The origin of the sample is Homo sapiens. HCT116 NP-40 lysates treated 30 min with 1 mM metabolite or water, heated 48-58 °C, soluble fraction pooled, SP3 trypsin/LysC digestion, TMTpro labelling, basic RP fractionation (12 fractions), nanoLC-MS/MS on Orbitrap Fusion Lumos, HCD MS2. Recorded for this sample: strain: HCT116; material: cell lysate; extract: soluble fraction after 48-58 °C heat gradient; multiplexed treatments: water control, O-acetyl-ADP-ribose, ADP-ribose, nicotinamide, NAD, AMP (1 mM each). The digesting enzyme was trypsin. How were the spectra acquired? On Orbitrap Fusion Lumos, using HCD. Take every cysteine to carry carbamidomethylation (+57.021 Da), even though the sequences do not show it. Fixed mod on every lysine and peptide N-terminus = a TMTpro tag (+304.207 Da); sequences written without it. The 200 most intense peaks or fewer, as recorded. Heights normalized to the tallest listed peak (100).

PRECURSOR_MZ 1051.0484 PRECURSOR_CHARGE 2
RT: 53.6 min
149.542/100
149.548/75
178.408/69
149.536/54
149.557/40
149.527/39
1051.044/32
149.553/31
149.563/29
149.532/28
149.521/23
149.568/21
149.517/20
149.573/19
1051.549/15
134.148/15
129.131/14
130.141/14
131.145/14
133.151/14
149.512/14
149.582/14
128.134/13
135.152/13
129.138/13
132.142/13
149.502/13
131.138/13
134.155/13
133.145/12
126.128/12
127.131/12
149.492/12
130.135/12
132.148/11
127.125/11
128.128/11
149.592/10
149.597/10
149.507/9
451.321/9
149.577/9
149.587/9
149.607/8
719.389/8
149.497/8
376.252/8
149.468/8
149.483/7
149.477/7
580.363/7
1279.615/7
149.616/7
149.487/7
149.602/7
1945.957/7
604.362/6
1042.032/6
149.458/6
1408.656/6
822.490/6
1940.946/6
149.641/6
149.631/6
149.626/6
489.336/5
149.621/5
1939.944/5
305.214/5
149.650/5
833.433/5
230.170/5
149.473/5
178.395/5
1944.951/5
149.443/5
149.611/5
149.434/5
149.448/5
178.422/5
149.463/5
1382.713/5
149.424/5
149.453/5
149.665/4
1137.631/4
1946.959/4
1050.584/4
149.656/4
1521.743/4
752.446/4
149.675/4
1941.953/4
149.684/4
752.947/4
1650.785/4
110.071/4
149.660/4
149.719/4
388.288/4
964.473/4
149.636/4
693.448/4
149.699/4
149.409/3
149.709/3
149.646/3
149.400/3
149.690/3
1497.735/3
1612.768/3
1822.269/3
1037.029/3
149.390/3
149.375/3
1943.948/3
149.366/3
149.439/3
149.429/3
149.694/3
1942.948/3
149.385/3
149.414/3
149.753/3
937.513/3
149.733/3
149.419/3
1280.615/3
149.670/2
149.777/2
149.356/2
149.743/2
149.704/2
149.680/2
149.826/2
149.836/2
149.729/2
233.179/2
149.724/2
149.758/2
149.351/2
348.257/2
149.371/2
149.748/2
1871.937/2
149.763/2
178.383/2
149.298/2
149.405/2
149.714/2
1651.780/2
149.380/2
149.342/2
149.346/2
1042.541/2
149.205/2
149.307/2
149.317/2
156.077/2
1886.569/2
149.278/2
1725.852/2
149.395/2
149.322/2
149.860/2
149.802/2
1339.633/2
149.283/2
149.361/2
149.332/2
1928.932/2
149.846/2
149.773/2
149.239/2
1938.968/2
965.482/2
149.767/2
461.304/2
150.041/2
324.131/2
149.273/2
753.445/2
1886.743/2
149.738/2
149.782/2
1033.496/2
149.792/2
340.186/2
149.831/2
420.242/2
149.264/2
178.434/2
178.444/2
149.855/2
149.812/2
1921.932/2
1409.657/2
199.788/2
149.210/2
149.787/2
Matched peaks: 126.128 reporter ion | 127.125 reporter ion | 127.131 reporter ion | 128.128 reporter ion | 128.134 reporter ion | 129.131 reporter ion | 129.138 reporter ion | 130.135 reporter ion | 130.141 reporter ion | 131.138 reporter ion | 131.145 reporter ion | 132.142 reporter ion | 132.148 reporter ion | 133.145 reporter ion | 133.151 reporter ion | 134.148 reporter ion | 134.155 reporter ion | 135.152 reporter ion | 305.214 tag ion | 348.257 a1 | 376.252 b1 | 451.321 y1 | 489.336 b2 | 580.363 y2 | 604.362 b3 | 693.448 y3 | 719.389 b4 | 822.490 y4 | 833.433 b5 | 937.513 y5 | 964.473 b6 | 965.482 b6 M+1 | 1033.496 b7-H2O | 1137.631 y7 | 1279.615 b9 | 1280.615 b9 M+1 | 1382.713 y9 | 1408.656 b10 | 1409.657 b10 M+1 | 1497.735 y10 | 1521.743 b11 | 1612.768 y11 | 1650.785 b12 | 1651.780 b12 M+1 | 1725.852 y12
Possible identities:
- AIDDNMSLDEIEK (fairly confident)
Formula: C77[13C]14H151N17[15N]4O32S
Mass error: -4.0 ppm
Explained intensity: 24%
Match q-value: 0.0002
Taxon: Homo sapiens
Observed mass: 2100.082 Da
Stretches of unproven order: S7-L8